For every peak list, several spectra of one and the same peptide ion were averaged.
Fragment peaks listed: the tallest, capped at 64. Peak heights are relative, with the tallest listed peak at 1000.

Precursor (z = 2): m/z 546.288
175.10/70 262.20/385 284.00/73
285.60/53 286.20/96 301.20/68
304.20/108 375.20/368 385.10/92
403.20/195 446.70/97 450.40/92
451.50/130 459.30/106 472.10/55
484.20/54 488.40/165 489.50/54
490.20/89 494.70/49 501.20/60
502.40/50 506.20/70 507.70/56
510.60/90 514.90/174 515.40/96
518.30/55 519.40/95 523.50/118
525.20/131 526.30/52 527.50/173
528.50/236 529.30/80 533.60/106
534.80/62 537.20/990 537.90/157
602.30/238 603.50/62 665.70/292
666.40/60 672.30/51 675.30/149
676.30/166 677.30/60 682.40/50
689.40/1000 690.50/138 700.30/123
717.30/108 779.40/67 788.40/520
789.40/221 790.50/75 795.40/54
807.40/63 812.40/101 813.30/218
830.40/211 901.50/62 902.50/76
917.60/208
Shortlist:
1) SSEVSNLLSR | 99%
Modifications: none
Calculated monoisotopic mass: 1090.5619 Da
Intensity explained: 58%
Protein: Endocytosis protein end4 (end4, Q9P6L5)
Protein's organism: Schizosaccharomyces pombe
Annotation:
175.10/70[?] 262.20/385[y2+] 284.00/73[?]
285.60/53[?] 286.20/96[b3-H2O+] 301.20/68[?]
304.20/108[b3+] 375.20/368[y3+] 385.10/92[b4-H2O+]
403.20/195[b4+] 446.70/97[?] 450.40/92[?]
451.50/130[?] 459.30/106[y8++] 472.10/55[?]
484.20/54[?] 488.40/165[y4+] 489.50/54[y4+ M+1]
490.20/89[b5+] 494.70/49[?] 501.20/60[?]
502.40/50[?] 506.20/70[?] 507.70/56[?]
510.60/90[?] 514.90/174[?] 515.40/96[?]
518.30/55[?] 519.40/95[?] 523.50/118[?]
525.20/131[?] 526.30/52[?] 527.50/173[?]
528.50/236[?] 529.30/80[?] 533.60/106[?]
534.80/62[?] 537.20/990[parent-H2O++] 537.90/157[?]
602.30/238[y5+] 603.50/62[?] 665.70/292[?]
666.40/60[?] 672.30/51[y6-NH3+] 675.30/149[?]
676.30/166[?] 677.30/60[?] 682.40/50[?]
689.40/1000[y6+] 690.50/138[y6+ M+1] 700.30/123[b7-NH3+]
717.30/108[b7+] 779.40/67[?] 788.40/520[y7+]
789.40/221[y7+ M+1] 790.50/75[?] 795.40/54[?]
807.40/63[?] 812.40/101[b8-H2O+] 813.30/218[?]
830.40/211[b8+] 901.50/62[?] 902.50/76[?]
917.60/208[y8+]

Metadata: Sample species: Schizosaccharomyces pombe. Fragmentation: CID. Fragments were measured at unit resolution, so match them within 0.5 m/z.